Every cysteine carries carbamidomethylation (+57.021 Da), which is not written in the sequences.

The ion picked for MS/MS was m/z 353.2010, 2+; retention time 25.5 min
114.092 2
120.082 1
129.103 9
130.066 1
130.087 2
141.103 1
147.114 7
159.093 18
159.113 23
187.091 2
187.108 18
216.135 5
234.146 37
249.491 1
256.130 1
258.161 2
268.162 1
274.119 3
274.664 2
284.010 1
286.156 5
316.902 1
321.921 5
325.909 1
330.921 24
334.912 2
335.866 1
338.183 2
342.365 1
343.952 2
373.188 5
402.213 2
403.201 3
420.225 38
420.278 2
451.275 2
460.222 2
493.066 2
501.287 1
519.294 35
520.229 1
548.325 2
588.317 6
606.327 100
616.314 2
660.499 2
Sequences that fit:
* VSVWSK 0.99
Modified residues: none
Monoisotopic mass: 704.3857 Da
Error: +2.4 ppm
Share of listed intensity explained: 83%
Residues whose order the peaks leave open: none
What each peak is: y(5) = 606.33, y(3) = 420.23, y(2) = 234.15, y(4) = 519.29, a(2) = 159.11, imm. W = 159.09, b(2) = 187.11, y(1)-H2O = 129.10, y(1) = 147.11, y(5)-H2O = 588.32, internal SVW = 373.19, internal VW = 286.16, y(2)-H2O = 216.14, internal WS = 274.12, y(3)-NH3 = 403.20, y(1)-NH3 = 130.09, internal SVWS = 460.22, y(3)-H2O = 402.21, internal VW-CO = 258.16, y(4)-H2O = 501.29

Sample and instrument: Sample: Homo sapiens. Cleavage enzyme: trypsin. Fragmentation used: HCD.